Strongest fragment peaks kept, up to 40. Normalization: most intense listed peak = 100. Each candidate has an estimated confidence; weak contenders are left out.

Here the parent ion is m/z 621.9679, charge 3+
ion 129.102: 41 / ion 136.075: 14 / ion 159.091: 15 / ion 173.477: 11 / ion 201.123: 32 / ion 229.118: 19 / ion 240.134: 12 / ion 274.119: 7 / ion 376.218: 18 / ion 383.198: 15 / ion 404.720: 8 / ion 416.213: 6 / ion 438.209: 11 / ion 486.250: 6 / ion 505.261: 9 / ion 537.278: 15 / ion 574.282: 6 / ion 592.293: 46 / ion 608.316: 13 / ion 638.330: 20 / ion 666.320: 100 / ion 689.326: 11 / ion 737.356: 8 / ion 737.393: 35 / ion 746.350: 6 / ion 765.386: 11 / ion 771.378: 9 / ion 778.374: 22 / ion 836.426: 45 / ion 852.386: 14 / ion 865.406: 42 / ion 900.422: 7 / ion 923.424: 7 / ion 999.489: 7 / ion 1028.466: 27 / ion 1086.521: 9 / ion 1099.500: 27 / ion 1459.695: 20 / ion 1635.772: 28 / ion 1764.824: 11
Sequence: VEKGDHVAYSWSEKAGT
How sure: very strong
Modified residues: none | Elemental formula: C82H122N22O28 | Monoisotopic mass: 1862.8799 Da | Precursor error: +1.1 ppm | Matched intensity: 73% | Cleavages seen: 10 of 16 | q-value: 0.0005 | Residues whose order the peaks leave open: K3-H6, K14-T17
Peak annotations:
m/z 136.075: imm(Y)
m/z 159.091: imm(W)
m/z 201.123: a(2)
m/z 229.118: b(2)
m/z 274.119: int SW
m/z 376.218: y(4)
m/z 383.198: b(7)++
m/z 416.213: int SEKA
m/z 438.209: int KGDH
m/z 505.261: y(5)
m/z 574.282: y(6)-H2O
m/z 592.293: y(6)
m/z 666.320: b(6)
m/z 737.393: a(7)
m/z 765.386: b(7)
m/z 778.374: y(7)
m/z 836.426: b(8)
m/z 865.406: y(8)
m/z 999.489: b(9)
m/z 1028.466: y(9)
m/z 1086.521: b(10)
m/z 1099.500: y(10)
m/z 1635.772: y(15)
m/z 1764.824: y(16)

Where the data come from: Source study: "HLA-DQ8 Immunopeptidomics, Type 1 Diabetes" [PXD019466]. The sample comes from Homo sapiens. The spectra come from peptides that were not subjected to protease digestion. Instrument for these spectra: Orbitrap Fusion.